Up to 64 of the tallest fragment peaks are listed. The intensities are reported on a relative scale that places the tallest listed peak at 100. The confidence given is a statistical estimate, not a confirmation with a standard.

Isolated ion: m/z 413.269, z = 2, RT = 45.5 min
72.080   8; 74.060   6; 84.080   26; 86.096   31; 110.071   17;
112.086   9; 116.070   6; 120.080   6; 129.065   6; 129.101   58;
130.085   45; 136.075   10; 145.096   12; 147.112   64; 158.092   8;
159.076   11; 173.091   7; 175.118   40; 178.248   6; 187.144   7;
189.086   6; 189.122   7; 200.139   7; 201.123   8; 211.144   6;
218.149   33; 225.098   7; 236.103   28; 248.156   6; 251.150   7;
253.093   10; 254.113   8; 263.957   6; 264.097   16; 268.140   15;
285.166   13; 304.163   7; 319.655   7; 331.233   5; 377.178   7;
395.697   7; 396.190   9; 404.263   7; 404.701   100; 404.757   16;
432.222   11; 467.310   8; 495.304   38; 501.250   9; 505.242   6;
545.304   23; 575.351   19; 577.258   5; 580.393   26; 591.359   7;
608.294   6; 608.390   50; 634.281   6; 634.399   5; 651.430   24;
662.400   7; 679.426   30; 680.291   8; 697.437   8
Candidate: QRPLLAK
Conf.: fairly high
Other possibilities: none close
Modifications: none
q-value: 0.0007
Ions assigned:
ion	m/z
y1 +K	147.112
y2 +A	218.149
y3 +L	331.233
b2 +QR	285.166
b4 +PL	495.304
b4(2+)	248.156
b5 +L	608.390
b6 +A	679.426
y1-H2O	129.101
y1-NH3	130.085
y2-H2O	200.139
y2-NH3	201.123
b2-NH3	268.140
b5-NH3	591.359
b6-NH3	662.400
a4	467.310
a5	580.393
a6	651.430
precursor-H2O(2+)	404.263
precursor-NH3(2+)	404.757
imm K-NH3	84.080
imm L/I	86.096
imm R-NH3	112.086

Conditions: Sample conditions: organism: Saccharomyces cerevisiae. The peptides come from proteins digested with trypsin. Frag. method: HCD.